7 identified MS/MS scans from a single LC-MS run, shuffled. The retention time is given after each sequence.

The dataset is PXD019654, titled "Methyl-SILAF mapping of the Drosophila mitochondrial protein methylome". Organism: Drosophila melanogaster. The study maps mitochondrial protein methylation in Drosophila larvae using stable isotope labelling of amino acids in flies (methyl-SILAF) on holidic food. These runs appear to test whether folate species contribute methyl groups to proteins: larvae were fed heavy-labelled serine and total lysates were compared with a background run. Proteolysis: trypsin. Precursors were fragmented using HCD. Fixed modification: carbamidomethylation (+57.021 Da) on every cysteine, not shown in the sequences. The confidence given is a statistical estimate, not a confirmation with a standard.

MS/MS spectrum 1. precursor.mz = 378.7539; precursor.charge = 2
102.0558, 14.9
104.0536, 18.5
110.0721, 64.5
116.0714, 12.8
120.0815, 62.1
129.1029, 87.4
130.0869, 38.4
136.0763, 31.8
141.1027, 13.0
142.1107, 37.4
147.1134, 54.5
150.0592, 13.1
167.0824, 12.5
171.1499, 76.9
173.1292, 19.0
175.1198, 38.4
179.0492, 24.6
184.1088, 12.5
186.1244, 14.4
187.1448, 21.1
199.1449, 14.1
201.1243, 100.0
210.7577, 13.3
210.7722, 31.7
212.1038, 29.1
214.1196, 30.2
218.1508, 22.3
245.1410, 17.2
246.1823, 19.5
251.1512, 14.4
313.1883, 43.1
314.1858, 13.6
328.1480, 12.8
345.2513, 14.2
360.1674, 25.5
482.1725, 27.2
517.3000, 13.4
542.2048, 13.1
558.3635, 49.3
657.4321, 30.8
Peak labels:
147.11  y1 +K
246.18  y2 +V
345.25  y3 +V
558.36  y5 +NV
657.43  y6 +V
199.14  b2 +VV
313.19  b3 +N
129.10  y1-H2O
130.09  y1-NH3
171.15  a2
Proposed peptides:
1) VVNVVVK (99%)
RT (min): 58.9

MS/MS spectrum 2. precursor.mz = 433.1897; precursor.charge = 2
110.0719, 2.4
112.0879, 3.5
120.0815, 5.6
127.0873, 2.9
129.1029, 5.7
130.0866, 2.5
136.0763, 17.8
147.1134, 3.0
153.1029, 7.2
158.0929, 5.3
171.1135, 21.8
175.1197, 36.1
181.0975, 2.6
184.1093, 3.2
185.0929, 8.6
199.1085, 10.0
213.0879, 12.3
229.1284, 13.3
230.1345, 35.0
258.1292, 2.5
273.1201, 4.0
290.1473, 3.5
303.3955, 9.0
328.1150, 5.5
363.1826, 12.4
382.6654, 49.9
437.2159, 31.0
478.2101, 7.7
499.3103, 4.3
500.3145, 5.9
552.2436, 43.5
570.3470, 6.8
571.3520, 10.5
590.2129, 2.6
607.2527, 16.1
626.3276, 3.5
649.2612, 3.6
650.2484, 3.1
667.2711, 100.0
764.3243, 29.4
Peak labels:
175.12  y1 +R
290.15  y2 +D
437.22  y3 +F
552.24  y4 +D
667.27  y5 +D
764.32  y6 +P
382.67  y6 2+
199.11  b2 +TP
158.09  y1-NH3
273.12  y2-NH3
649.26  y5-H2O
650.25  y5-NH3
181.10  b2-H2O
171.11  a2
185.09  int PD-CO
213.09  int PD
328.12  int PDD
590.21  int PDDFD
112.09  Imm-R-NH3
120.08  Imm-F
Proposed peptides:
1) TPDDFDR (99%)
RT (min): 51.4

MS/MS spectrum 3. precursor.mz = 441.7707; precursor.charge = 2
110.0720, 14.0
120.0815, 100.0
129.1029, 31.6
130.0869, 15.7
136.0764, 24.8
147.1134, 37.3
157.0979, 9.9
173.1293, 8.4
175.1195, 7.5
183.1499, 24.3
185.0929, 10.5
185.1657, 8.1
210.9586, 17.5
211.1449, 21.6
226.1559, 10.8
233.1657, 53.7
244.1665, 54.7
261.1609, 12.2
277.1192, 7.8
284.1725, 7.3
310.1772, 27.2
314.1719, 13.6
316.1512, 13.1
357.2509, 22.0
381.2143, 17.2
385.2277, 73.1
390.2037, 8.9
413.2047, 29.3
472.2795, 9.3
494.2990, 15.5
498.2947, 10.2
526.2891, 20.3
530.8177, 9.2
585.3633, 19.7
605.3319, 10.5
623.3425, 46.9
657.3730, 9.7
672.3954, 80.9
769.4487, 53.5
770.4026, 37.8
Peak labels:
147.11  y1 +K
244.17  y2 +P
357.25  y3 +L
472.28  y4 +D
585.36  y5 +L
672.40  y6 +S
769.45  y7 +P
385.23  y7 2+
211.14  b2 +LP
526.29  b5 +SLD
129.10  y1-H2O
130.09  y1-NH3
226.16  y2-H2O
183.15  a2
498.29  a5
157.10  int PS-CO
185.09  int PS
316.15  int SLD
413.20  int PSLD
Proposed peptides:
1) LPSLDLPK (99%)
Another precursor seems to contribute: LFELAYK [z=2] - b2 261.16, y2 310.18, y3 381.21, b3 390.20, y4 494.30, y5 623.34
RT (min): 98.9

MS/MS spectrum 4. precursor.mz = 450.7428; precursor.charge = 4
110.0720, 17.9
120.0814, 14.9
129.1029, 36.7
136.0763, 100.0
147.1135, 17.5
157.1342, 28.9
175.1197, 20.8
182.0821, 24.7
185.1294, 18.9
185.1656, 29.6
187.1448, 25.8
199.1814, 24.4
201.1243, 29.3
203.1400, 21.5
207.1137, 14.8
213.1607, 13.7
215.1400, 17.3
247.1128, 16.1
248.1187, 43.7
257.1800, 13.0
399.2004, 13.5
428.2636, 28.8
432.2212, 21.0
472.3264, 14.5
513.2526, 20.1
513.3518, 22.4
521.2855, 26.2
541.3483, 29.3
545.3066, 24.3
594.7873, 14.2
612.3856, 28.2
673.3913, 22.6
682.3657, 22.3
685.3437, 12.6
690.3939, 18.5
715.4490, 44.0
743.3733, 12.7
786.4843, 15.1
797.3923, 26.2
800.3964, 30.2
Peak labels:
175.12  y1 +R
432.22  y3 +QE
545.31  y4 +I
682.37  y5 +H
797.39  y6 +D
399.20  y6 2+
513.25  y8 2+ +DI
594.79  y9 2+ +Y
428.26  b4
541.35  b5 +I
612.39  b6 +A
513.35  a5
110.07  Imm-H
136.08  Imm-Y
Proposed peptides:
1) LRGTIAYDIDHIQER (99%)
RT (min): 89.0

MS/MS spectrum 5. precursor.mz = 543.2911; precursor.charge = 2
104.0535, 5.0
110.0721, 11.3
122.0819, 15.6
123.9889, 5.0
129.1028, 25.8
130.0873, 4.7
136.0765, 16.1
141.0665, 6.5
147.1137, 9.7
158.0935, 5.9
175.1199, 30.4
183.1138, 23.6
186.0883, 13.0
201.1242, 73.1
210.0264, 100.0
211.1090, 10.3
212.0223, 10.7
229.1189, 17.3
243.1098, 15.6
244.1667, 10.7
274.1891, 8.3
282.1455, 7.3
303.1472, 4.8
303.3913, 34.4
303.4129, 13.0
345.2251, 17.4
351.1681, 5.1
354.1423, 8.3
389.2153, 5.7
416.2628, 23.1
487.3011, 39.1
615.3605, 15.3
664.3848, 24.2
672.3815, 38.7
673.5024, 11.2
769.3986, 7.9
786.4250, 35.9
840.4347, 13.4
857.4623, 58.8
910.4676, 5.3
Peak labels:
175.12  y1 +R
274.19  y2 +V
345.23  y3 +A
416.26  y4 +A
487.30  y5 +A
615.36  y6 +Q
672.38  y7 +G
786.43  y8 +N
857.46  y9 +A
229.12  b2 +EV
158.09  y1-NH3
769.40  y8-NH3
840.43  y9-NH3
211.11  b2-H2O
282.15  b3-H2O
201.12  a2
186.09  int AN
243.11  int ANG
Proposed peptides:
1) EVANGQAAAVR (99%)
RT (min): 44.5

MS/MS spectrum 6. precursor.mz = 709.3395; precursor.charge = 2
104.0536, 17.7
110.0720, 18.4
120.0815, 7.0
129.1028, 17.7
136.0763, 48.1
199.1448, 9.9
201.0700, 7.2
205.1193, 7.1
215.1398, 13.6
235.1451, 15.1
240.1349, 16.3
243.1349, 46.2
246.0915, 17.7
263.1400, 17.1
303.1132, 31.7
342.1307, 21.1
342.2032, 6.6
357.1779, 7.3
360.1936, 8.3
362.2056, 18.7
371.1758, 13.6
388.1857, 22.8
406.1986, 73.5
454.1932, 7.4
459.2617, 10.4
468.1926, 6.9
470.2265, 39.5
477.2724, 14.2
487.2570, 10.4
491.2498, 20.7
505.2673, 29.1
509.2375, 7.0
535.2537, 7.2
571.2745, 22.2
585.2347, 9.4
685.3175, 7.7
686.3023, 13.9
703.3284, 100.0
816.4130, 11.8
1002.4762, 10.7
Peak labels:
362.21  y3 +KTN
491.25  y4 +E
703.33  y6 +PD
816.41  y7 +I
1002.48  y9 +DA
246.09  b2 +MN
303.11  b3 +G
685.32  y6-H2O
686.30  y6-NH3
585.23  b6-NH3
342.13  int PDE
357.18  int GLDA
470.23  int PDEK
571.27  int PDEKT
104.05  Imm-M
Proposed peptides:
1) MNGLDAIPDEKTN (99%)
RT (min): 81.5

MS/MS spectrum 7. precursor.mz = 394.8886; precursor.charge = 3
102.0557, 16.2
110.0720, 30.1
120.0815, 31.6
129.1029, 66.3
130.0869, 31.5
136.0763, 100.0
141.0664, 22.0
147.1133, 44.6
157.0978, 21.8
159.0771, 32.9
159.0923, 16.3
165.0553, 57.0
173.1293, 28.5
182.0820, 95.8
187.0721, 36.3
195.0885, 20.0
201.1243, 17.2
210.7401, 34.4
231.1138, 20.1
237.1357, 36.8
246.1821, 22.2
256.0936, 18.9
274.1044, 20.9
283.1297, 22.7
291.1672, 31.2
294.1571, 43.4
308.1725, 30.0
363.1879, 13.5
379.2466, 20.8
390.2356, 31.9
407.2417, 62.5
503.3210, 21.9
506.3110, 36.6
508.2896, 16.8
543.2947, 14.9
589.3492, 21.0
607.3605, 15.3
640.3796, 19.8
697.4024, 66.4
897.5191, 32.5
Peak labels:
147.11  y1 +K
291.17  y3 +GS
390.24  y4 +V
503.32  y5 +I
640.38  y6 +H
697.40  y7 +G
897.52  y9 +SL
157.10  b2 +VG
130.09  y1-NH3
129.10  a2
256.09  int GES-H2O
274.10  int GES
308.17  int LGH
407.24  int GHIV
102.06  Imm-E
110.07  Imm-H
Proposed peptides:
1) VGESLGHIVGSK (99%)
RT (min): 70.5